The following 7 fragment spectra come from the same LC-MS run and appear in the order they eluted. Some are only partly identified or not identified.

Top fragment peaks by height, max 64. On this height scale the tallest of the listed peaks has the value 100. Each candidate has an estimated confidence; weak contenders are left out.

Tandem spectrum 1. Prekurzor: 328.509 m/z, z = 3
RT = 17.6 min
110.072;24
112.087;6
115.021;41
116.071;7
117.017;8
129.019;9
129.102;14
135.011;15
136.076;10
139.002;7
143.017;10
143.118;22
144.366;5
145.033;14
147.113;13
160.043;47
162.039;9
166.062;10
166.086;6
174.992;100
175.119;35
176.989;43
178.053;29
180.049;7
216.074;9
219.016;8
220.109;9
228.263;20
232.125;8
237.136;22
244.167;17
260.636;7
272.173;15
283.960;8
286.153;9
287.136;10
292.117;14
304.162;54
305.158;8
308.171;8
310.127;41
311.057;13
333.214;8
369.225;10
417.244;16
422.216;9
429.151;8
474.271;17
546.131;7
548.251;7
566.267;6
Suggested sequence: VHAGGSGLER via the M+1 peak (confident)
Matched peaks:
110.072;24 [imm. H]
112.087;6 [imm. R-17]
115.021;41 [n/a]
116.071;7 [n/a]
117.017;8 [n/a]
129.019;9 [n/a]
129.102;14 [n/a]
135.011;15 [n/a]
136.076;10 [n/a]
139.002;7 [n/a]
143.017;10 [n/a]
143.118;22 [n/a]
144.366;5 [n/a]
145.033;14 [n/a]
147.113;13 [n/a]
160.043;47 [n/a]
162.039;9 [n/a]
166.062;10 [n/a]
166.086;6 [n/a]
174.992;100 [n/a]
175.119;35 [y1]
176.989;43 [n/a]
178.053;29 [n/a]
180.049;7 [n/a]
216.074;9 [n/a]
219.016;8 [n/a]
220.109;9 [n/a]
228.263;20 [n/a]
232.125;8 [n/a]
237.136;22 [b2]
244.167;17 [n/a]
260.636;7 [n/a]
272.173;15 [n/a]
283.960;8 [n/a]
286.153;9 [y2-18]
287.136;10 [y2-17]
292.117;14 [n/a]
304.162;54 [y2]
305.158;8 [n/a]
308.171;8 [b3]
310.127;41 [n/a]
311.057;13 [n/a]
333.214;8 [n/a]
369.225;10 [n/a]
417.244;16 [y3]
422.216;9 [b5]
429.151;8 [n/a]
474.271;17 [y4]
546.131;7 [n/a]
548.251;7 [b7-18]
566.267;6 [b7]

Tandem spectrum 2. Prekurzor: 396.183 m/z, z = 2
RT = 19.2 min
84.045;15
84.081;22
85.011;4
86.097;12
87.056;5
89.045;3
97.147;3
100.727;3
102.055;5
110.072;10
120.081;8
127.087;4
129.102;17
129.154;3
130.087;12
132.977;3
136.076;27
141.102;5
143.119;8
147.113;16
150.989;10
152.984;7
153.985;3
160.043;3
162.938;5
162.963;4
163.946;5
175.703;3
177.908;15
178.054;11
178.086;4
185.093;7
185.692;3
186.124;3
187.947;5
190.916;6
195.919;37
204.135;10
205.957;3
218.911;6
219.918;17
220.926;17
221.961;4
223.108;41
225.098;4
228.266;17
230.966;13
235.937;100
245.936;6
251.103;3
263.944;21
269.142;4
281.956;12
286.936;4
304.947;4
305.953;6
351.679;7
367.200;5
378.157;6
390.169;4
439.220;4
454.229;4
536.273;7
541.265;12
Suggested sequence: SYSSYGK (leaning)
Matched peaks:
84.045;15 [n/a]
84.081;22 [imm. K-17]
85.011;4 [n/a]
86.097;12 [n/a]
87.056;5 [n/a]
89.045;3 [n/a]
97.147;3 [n/a]
100.727;3 [n/a]
102.055;5 [n/a]
110.072;10 [n/a]
120.081;8 [n/a]
127.087;4 [n/a]
129.102;17 [y1-18]
129.154;3 [n/a]
130.087;12 [y1-17]
132.977;3 [n/a]
136.076;27 [imm. Y]
141.102;5 [n/a]
143.119;8 [n/a]
147.113;16 [y1]
150.989;10 [n/a]
152.984;7 [n/a]
153.985;3 [n/a]
160.043;3 [n/a]
162.938;5 [n/a]
162.963;4 [n/a]
163.946;5 [n/a]
175.703;3 [n/a]
177.908;15 [n/a]
178.054;11 [n/a]
178.086;4 [n/a]
185.093;7 [n/a]
185.692;3 [n/a]
186.124;3 [y2-18]
187.947;5 [n/a]
190.916;6 [n/a]
195.919;37 [n/a]
204.135;10 [y2]
205.957;3 [n/a]
218.911;6 [n/a]
219.918;17 [n/a]
220.926;17 [n/a]
221.961;4 [n/a]
223.108;41 [a2]
225.098;4 [n/a]
228.266;17 [n/a]
230.966;13 [n/a]
235.937;100 [n/a]
245.936;6 [n/a]
251.103;3 [b2]
263.944;21 [n/a]
269.142;4 [n/a]
281.956;12 [n/a]
286.936;4 [n/a]
304.947;4 [n/a]
305.953;6 [n/a]
351.679;7 [n/a]
367.200;5 [y3]
378.157;6 [n/a]
390.169;4 [n/a]
439.220;4 [n/a]
454.229;4 [y4]
536.273;7 [n/a]
541.265;12 [y5]

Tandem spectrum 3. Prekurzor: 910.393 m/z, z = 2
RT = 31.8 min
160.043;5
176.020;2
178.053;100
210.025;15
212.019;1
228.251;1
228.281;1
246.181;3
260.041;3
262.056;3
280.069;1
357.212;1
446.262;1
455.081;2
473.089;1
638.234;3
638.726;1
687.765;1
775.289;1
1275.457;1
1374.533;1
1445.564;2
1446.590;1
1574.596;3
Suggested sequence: [+57.0215]-YC[+57.0215]QEHPC[+57.0215]ENVAEVK (doubtful); or YC[+57.0215]QEH[+57.0215]PC[+57.0215]ENVAEVK (doubtful)
Matched peaks (top candidate):
160.043;5 [n/a]
176.020;2 [n/a]
178.053;100 [n/a]
210.025;15 [n/a]
212.019;1 [n/a]
228.251;1 [n/a]
228.281;1 [n/a]
246.181;3 [y2]
260.041;3 [n/a]
262.056;3 [n/a]
280.069;1 [n/a]
357.212;1 [y3-18]
446.262;1 [y4]
455.081;2 [n/a]
473.089;1 [n/a]
638.234;3 [b4]
638.726;1 [n/a]
687.765;1 [b10^2+]
775.289;1 [b5]
1275.457;1 [b9]
1374.533;1 [b10]
1445.564;2 [b11]
1446.590;1 [n/a]
1574.596;3 [b12]

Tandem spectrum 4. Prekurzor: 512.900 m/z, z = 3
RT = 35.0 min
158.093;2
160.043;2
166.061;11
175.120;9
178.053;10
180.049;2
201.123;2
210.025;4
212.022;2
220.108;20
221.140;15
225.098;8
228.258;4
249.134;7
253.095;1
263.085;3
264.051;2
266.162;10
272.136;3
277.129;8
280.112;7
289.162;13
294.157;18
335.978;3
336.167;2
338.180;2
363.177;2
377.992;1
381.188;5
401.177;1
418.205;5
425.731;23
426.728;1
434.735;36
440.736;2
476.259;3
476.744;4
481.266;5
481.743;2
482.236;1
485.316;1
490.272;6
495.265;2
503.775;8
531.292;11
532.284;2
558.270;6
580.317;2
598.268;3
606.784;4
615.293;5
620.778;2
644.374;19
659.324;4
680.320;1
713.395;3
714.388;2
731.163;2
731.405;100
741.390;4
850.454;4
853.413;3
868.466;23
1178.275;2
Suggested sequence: C[+57.0215]FNYVH[+57.0215]PSHYR (tentative)
Matched peaks:
158.093;2 [y1-17]
160.043;2 [n/a]
166.061;11 [n/a]
175.120;9 [y1]
178.053;10 [n/a]
180.049;2 [n/a]
201.123;2 [n/a]
210.025;4 [n/a]
212.022;2 [n/a]
220.108;20 [n/a]
221.140;15 [n/a]
225.098;8 [n/a]
228.258;4 [n/a]
249.134;7 [n/a]
253.095;1 [n/a]
263.085;3 [n/a]
264.051;2 [n/a]
266.162;10 [n/a]
272.136;3 [n/a]
277.129;8 [n/a]
280.112;7 [a2]
289.162;13 [n/a]
294.157;18 [n/a]
335.978;3 [n/a]
336.167;2 [n/a]
338.180;2 [y2]
363.177;2 [n/a]
377.992;1 [n/a]
381.188;5 [n/a]
401.177;1 [n/a]
418.205;5 [y6-18^2+]
425.731;23 [n/a]
426.728;1 [n/a]
434.735;36 [n/a]
440.736;2 [n/a]
476.259;3 [n/a]
476.744;4 [y7^2+]
481.266;5 [n/a]
481.743;2 [n/a]
482.236;1 [n/a]
485.316;1 [n/a]
490.272;6 [n/a]
495.265;2 [n/a]
503.775;8 [n/a]
531.292;11 [n/a]
532.284;2 [n/a]
558.270;6 [y8^2+]
580.317;2 [n/a]
598.268;3 [n/a]
606.784;4 [y9-17^2+]
615.293;5 [y9^2+]
620.778;2 [n/a]
644.374;19 [n/a]
659.324;4 [y5]
680.320;1 [y10-17^2+]
713.395;3 [n/a]
714.388;2 [n/a]
731.163;2 [n/a]
731.405;100 [n/a]
741.390;4 [n/a]
850.454;4 [n/a]
853.413;3 [y6]
868.466;23 [n/a]
1178.275;2 [n/a]

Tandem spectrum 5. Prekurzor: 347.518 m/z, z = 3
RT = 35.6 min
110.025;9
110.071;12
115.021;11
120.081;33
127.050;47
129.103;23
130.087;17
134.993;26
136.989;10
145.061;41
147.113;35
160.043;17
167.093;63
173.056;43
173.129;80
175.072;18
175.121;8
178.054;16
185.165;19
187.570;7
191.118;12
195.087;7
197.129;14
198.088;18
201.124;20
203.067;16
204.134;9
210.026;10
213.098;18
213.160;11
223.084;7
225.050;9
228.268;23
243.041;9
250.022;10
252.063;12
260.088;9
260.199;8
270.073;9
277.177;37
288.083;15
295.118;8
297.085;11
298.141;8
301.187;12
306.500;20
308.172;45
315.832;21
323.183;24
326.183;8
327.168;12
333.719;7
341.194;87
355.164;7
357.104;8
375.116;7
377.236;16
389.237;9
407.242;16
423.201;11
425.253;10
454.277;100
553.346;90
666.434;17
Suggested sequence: DGDSLVIH[+57.0215]K (leaning)
Matched peaks:
110.025;9 [n/a]
110.071;12 [imm. H]
115.021;11 [n/a]
120.081;33 [n/a]
127.050;47 [n/a]
129.103;23 [y1-18]
130.087;17 [y1-17]
134.993;26 [n/a]
136.989;10 [n/a]
145.061;41 [a2]
147.113;35 [y1]
160.043;17 [n/a]
167.093;63 [n/a]
173.056;43 [b2]
173.129;80 [internal SL-28]
175.072;18 [internal DS-28]
175.121;8 [n/a]
178.054;16 [n/a]
185.165;19 [internal LV-28]
187.570;7 [n/a]
191.118;12 [n/a]
195.087;7 [n/a]
197.129;14 [n/a]
198.088;18 [n/a]
201.124;20 [internal SL]
203.067;16 [internal DS]
204.134;9 [n/a]
210.026;10 [n/a]
213.098;18 [n/a]
213.160;11 [internal LV]
223.084;7 [n/a]
225.050;9 [n/a]
228.268;23 [n/a]
243.041;9 [n/a]
250.022;10 [n/a]
252.063;12 [n/a]
260.088;9 [a3]
260.199;8 [n/a]
270.073;9 [b3-18]
277.177;37 [y4^2+]
288.083;15 [b3]
295.118;8 [n/a]
297.085;11 [n/a]
298.141;8 [n/a]
301.187;12 [n/a]
306.500;20 [n/a]
308.172;45 [internal IH[+57.0215]]
315.832;21 [n/a]
323.183;24 [y2-18]
326.183;8 [n/a]
327.168;12 [n/a]
333.719;7 [y5^2+]
341.194;87 [y2]
355.164;7 [n/a]
357.104;8 [b4-18]
375.116;7 [b4]
377.236;16 [y6^2+]
389.237;9 [n/a]
407.242;16 [internal VIH[+57.0215]]
423.201;11 [n/a]
425.253;10 [n/a]
454.277;100 [y3]
553.346;90 [y4]
666.434;17 [y5]

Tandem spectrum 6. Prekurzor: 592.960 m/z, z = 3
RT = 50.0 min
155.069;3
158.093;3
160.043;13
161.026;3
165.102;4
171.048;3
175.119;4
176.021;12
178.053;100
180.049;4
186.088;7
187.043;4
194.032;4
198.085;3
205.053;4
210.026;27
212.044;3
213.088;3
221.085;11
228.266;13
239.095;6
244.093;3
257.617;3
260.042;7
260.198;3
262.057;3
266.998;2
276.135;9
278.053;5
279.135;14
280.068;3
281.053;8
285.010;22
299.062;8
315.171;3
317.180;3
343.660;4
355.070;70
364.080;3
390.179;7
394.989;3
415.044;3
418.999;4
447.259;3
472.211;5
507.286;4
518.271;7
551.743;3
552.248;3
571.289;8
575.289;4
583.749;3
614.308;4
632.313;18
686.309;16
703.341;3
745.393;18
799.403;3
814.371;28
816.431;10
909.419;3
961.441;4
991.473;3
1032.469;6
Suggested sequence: [+57.0215]-REEVDQFALNSQQR (tentative); or RE[+57.0215]EVDQFALNSQQR (doubtful); or REE[+57.0215]VDQFALNSQQR (doubtful)
Matched peaks (top candidate):
155.069;3 [n/a]
158.093;3 [y1-17]
160.043;13 [n/a]
161.026;3 [n/a]
165.102;4 [n/a]
171.048;3 [n/a]
175.119;4 [y1]
176.021;12 [n/a]
178.053;100 [n/a]
180.049;4 [n/a]
186.088;7 [n/a]
187.043;4 [n/a]
194.032;4 [n/a]
198.085;3 [n/a]
205.053;4 [n/a]
210.026;27 [n/a]
212.044;3 [n/a]
213.088;3 [n/a]
221.085;11 [n/a]
228.266;13 [n/a]
239.095;6 [n/a]
244.093;3 [n/a]
257.617;3 [n/a]
260.042;7 [n/a]
260.198;3 [n/a]
262.057;3 [n/a]
266.998;2 [n/a]
276.135;9 [n/a]
278.053;5 [n/a]
279.135;14 [n/a]
280.068;3 [n/a]
281.053;8 [n/a]
285.010;22 [n/a]
299.062;8 [n/a]
315.171;3 [n/a]
317.180;3 [n/a]
343.660;4 [b5^2+]
355.070;70 [n/a]
364.080;3 [n/a]
390.179;7 [n/a]
394.989;3 [n/a]
415.044;3 [n/a]
418.999;4 [n/a]
447.259;3 [n/a]
472.211;5 [b3]
507.286;4 [n/a]
518.271;7 [y4]
551.743;3 [n/a]
552.248;3 [n/a]
571.289;8 [b4]
575.289;4 [n/a]
583.749;3 [n/a]
614.308;4 [y5-18]
632.313;18 [y5]
686.309;16 [b5]
703.341;3 [n/a]
745.393;18 [y6]
799.403;3 [y7-17]
814.371;28 [b6]
816.431;10 [y7]
909.419;3 [n/a]
961.441;4 [b7]
991.473;3 [n/a]
1032.469;6 [b8]

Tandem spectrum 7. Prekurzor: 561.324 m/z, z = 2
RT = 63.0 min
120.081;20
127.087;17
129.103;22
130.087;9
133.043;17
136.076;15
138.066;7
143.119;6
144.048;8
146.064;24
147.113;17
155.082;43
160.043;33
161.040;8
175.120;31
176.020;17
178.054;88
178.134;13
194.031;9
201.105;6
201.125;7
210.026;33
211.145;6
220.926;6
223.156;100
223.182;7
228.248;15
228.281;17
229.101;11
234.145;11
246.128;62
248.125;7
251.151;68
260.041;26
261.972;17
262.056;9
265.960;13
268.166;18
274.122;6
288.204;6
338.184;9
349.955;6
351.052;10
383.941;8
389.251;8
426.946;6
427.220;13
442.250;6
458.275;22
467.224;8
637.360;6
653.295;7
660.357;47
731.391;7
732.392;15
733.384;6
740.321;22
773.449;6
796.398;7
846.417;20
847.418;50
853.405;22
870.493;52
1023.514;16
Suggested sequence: HLPLPSLESK via the M+1 peak (confident)
Matched peaks:
120.081;20 [n/a]
127.087;17 [n/a]
129.103;22 [y1-18]
130.087;9 [y1-17]
133.043;17 [n/a]
136.076;15 [n/a]
138.066;7 [n/a]
143.119;6 [n/a]
144.048;8 [n/a]
146.064;24 [n/a]
147.113;17 [y1]
155.082;43 [n/a]
160.043;33 [n/a]
161.040;8 [n/a]
175.120;31 [n/a]
176.020;17 [n/a]
178.054;88 [n/a]
178.134;13 [n/a]
194.031;9 [n/a]
201.105;6 [n/a]
201.125;7 [n/a]
210.026;33 [n/a]
211.145;6 [n/a]
220.926;6 [n/a]
223.156;100 [a2]
223.182;7 [n/a]
228.248;15 [n/a]
228.281;17 [n/a]
229.101;11 [n/a]
234.145;11 [y2]
246.128;62 [n/a]
248.125;7 [n/a]
251.151;68 [b2]
260.041;26 [n/a]
261.972;17 [n/a]
262.056;9 [n/a]
265.960;13 [n/a]
268.166;18 [n/a]
274.122;6 [n/a]
288.204;6 [n/a]
338.184;9 [n/a]
349.955;6 [n/a]
351.052;10 [n/a]
383.941;8 [n/a]
389.251;8 [n/a]
426.946;6 [n/a]
427.220;13 [internal PSLE]
442.250;6 [n/a]
458.275;22 [n/a]
467.224;8 [n/a]
637.360;6 [internal PLPSLE]
653.295;7 [n/a]
660.357;47 [y6]
731.391;7 [n/a]
732.392;15 [n/a]
733.384;6 [n/a]
740.321;22 [n/a]
773.449;6 [y7]
796.398;7 [n/a]
846.417;20 [n/a]
847.418;50 [n/a]
853.405;22 [n/a]
870.493;52 [y8]
1023.514;16 [n/a]

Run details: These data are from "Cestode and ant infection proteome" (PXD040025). Taxon: Temnothorax nylanderi. The peptides result from digestion with trypsin. Instrument and fragmentation method: Q Exactive HF, HCD.